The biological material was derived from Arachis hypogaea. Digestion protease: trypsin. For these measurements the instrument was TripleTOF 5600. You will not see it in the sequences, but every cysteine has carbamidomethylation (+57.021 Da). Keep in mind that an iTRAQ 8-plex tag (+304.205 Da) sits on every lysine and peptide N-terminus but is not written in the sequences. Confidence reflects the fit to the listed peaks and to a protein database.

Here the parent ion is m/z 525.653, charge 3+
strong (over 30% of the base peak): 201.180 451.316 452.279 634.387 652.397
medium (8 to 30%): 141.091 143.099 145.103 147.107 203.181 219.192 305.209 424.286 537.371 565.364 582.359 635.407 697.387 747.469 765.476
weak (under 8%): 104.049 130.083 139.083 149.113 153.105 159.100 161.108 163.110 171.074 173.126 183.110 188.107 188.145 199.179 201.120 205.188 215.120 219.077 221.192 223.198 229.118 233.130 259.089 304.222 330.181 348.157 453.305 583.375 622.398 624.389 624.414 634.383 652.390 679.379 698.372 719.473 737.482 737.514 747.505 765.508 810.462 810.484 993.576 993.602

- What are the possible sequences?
  FISLLDMK
Est. probability: 0.99

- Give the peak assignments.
  229.118,internal LD
424.286,a1+
451.316,y1+
452.279,b1+
537.371,a2+
565.364,b2+
582.359,y2+
634.387,b3-H2O+
652.397,b3+
679.379,y3-H2O+
697.387,y3+
737.482,a4+
747.469,b4-H2O+
765.476,b4+
810.462,y4+
993.576,y6-NH3+
993.602,b6+